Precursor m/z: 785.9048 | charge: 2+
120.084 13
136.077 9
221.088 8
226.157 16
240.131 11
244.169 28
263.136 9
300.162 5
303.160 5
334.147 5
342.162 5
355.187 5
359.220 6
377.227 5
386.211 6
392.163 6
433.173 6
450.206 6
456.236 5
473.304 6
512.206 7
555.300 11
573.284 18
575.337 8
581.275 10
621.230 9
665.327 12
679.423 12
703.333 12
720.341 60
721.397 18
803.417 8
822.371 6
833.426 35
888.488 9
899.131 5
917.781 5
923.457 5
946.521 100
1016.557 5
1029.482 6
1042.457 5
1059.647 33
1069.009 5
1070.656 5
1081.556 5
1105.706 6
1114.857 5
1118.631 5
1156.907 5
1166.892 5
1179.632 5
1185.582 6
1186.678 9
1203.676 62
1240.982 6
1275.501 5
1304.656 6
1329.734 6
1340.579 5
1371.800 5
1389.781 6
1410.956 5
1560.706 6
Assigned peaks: 244.17 = y2; 573.28 = y5; 833.43 = y7; 946.52 = y8; 1203.68 = y11; 512.21 = b5; 703.33 = y6-17; 136.08 = immonium Y
Sequence: YGFGSLLIFGE(me)EPK [20%] / YGFGSLLIFGEE(me)PK [20%]
Same sequence; the site is what is uncertain.

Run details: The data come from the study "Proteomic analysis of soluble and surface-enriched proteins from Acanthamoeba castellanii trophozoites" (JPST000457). Conditions of this sample: organism: Acanthamoeba castellanii; material: trophozoite cells; method: SDS-PAGE gel bands, nanoESI LC-MS/MS. The protease here was trypsin.